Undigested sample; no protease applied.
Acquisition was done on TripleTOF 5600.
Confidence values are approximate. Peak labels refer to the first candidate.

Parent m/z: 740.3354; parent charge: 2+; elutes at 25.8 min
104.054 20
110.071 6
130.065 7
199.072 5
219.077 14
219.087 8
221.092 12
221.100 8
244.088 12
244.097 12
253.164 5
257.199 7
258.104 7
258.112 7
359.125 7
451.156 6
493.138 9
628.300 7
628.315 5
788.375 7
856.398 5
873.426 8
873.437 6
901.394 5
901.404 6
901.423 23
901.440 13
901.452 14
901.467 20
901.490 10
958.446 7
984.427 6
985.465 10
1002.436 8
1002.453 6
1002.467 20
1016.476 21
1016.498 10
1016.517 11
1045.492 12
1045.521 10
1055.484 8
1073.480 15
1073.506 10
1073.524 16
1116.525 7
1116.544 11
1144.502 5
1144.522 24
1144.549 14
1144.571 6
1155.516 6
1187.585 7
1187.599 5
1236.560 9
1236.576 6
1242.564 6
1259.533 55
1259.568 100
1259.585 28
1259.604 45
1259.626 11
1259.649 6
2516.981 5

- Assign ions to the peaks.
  {"b11": 1259.568, "b7": 901.423, "b8": 1002.467, "imm. M": 104.054, "b10": 1144.549, "b2": 244.097, "y2": 221.092, "a10": 1116.544, "a9": 1045.521, "b9": 1073.506, "b8-NH3": 985.465, "y11": 1236.560, "a7": 873.426, "b9-H2O": 1055.484, "b3": 359.125, "b5": 628.300, "internal AAD": 258.112, "b11-NH3": 1242.564, "b8-H2O": 984.427}

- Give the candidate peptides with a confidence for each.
  NEDLRSWTAADMA
Confidence: 99%

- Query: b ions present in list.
  b2, b3, b5, b7, b8, b9, b10 and b11.

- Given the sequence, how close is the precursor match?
  Using the theoretical m/z of 740.3303, one obtains an error of +6.9 ppm.

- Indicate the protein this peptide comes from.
  HLA class I histocompatibility antigen, A alpha chain (HLA-A, P04439), residues 151 to 163 (shared; other genes: 1).